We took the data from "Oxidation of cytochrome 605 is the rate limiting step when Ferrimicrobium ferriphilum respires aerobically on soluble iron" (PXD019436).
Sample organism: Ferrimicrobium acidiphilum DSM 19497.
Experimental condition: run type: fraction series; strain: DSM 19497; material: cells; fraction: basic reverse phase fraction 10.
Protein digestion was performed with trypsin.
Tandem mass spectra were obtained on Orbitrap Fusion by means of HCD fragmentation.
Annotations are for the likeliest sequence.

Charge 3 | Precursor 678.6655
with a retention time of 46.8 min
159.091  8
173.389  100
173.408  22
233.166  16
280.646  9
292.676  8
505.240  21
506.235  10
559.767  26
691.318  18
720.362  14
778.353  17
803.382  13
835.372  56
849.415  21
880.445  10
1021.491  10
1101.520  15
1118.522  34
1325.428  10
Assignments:
159.09  imm. W
233.17  a_2
505.24  y_5
559.77  y_11^2
691.32  y_6
778.35  y_7
803.38  b_6
835.37  y_8
1118.52  y_11
Top candidate: LFFTYMLPSVGSWSAGDR
Estimated confidence: probable
Modified residues: none
Elemental formula: C95H136N22O26S
Calculated mass: 2032.9717 Da
Matched intensity: 48%
Cleavages seen: 6 of 17
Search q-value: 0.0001
Protein match: Septum formation-related domain-containing protein (FEAC_27440, A0A0D8FRB0)
Protein positions: 123-140
Observed mass: 2032.975 Da
Order not fixed by the main ion series: L1-M6, P8-V10, S14-R18